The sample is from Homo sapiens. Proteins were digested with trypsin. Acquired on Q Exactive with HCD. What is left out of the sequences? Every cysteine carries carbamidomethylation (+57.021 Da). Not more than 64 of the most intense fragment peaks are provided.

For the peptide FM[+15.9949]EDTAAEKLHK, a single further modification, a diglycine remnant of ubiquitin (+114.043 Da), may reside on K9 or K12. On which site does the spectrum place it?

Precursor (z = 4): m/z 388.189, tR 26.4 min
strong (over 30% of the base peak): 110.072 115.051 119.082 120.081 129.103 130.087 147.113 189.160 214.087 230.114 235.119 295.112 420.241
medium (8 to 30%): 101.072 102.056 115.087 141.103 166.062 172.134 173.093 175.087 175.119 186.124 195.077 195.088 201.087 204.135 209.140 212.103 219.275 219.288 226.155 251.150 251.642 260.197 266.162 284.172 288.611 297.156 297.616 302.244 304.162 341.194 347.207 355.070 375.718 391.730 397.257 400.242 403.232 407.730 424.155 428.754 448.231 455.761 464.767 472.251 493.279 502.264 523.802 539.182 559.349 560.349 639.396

So it is K9: FM[+15.9949]EDTAAEK[+114.0429]LHK. Supporting ion data: y1 at 147.113, y2 at 284.172 and y3 at 397.257. Fit: K9, not K12.

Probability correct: 99%
Identified fragments:
y1 +K 147.113
y2 +H 284.172
y3 +L 397.257
y4 +K[+114.0429] 639.396
y6²⁺ +AE 420.241
y7²⁺ +A 455.761
b2 +FM[+15.9949] 295.112
b3 +E 424.155
b4 +D 539.182
y1-H2O 129.103
y1-NH3 130.087
y2-H2O 266.162
y5-H2O²⁺ 375.718
imm E 102.056
imm H 110.072
imm F 120.081